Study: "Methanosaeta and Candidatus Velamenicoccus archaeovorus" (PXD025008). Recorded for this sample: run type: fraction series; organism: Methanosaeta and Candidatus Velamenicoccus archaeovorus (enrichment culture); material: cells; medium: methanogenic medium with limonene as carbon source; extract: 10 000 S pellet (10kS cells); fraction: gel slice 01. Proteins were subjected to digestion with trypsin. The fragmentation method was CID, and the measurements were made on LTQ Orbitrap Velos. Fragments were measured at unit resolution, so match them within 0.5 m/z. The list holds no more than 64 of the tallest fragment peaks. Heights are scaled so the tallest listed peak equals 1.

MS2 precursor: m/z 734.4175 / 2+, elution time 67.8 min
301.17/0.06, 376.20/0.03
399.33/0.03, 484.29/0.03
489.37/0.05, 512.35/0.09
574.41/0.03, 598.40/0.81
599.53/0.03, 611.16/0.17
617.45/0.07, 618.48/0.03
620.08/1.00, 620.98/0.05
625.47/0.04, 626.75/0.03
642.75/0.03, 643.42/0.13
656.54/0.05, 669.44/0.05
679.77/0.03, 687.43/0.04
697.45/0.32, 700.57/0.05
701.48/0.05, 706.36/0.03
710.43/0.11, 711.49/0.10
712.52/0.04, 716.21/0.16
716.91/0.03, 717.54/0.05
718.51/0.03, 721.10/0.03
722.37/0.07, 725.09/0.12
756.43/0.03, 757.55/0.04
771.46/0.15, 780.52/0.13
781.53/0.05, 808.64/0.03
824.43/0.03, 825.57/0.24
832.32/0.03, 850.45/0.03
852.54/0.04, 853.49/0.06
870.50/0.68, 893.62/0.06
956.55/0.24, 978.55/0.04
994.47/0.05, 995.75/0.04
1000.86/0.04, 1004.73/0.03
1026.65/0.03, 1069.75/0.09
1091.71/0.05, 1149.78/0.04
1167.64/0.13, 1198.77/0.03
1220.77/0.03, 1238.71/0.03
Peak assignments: [(301.17, "y3 +GPK"), (598.40, "y6 +PSI"), (697.45, "y7 +V"), (825.57, "y8 +Q"), (956.55, "y9 +M"), (1069.75, "y10 +L"), (1198.77, "y11 +E"), (656.54, "y12++ +L"), (399.33, "b4"), (512.35, "b5 +L"), (643.42, "b6 +M"), (771.46, "b7 +Q"), (870.50, "b8 +V"), (1167.64, "b11 +PSI"), (625.47, "b6-H2O"), (852.54, "b8-H2O"), (853.49, "b8-NH3"), (1026.65, "a10"), (599.53, "y6 isotope")]
Putative peptide: GVLELMQVPSIGPK (99%)
Molecular formula: C66H114N16O19S
Matched intensity: 50%
Precursor neutral mass: 1466.820 Da
Stretches of unproven order: G1-V2, P9-I11, G12-K14